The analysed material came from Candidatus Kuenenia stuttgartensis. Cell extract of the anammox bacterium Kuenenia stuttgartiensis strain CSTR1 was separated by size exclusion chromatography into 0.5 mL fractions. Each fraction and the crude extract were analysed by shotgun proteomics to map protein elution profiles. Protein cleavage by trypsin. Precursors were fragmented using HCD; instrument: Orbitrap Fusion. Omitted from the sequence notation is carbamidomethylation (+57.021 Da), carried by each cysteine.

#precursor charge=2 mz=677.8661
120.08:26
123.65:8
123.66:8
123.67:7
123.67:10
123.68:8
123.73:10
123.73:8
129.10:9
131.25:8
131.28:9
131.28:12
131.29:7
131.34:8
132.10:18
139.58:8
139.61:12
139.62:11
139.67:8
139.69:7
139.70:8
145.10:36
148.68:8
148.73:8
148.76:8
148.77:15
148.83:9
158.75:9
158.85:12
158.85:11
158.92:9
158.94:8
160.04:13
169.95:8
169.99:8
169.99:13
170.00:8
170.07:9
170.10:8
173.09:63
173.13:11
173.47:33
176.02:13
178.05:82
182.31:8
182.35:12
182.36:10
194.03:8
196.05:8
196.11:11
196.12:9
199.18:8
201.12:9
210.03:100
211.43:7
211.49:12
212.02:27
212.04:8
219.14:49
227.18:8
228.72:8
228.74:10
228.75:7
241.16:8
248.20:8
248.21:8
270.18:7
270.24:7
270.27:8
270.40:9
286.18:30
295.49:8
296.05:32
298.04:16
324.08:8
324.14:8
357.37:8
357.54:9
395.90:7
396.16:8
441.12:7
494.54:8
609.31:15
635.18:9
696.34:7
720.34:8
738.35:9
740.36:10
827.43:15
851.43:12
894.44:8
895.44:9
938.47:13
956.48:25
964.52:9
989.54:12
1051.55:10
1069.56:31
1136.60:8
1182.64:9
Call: TAILEKFEGFSL
Posterior probability: 99%
Also possible: none close
Calculated mass: 1353.7180 Da
Mass error: -0.3 ppm
Intensity explained: 26%
Cleavages seen: 7 of 11
Protein: Threonine synthase (KsCSTR_15440, Q1Q1K9)
Residues: 434-445
Residues whose order the peaks leave open: T1-A2, K6-G9
Annotation:
120.08 imm(F)
132.10 y1
145.10 a2
173.09 b2
201.12 y2-18
219.14 y2
286.18 b3
827.43 y7
938.47 y8-18
956.48 y8
989.54 b9
1051.55 y9-18
1069.56 y9
1136.60 b10
1182.64 y10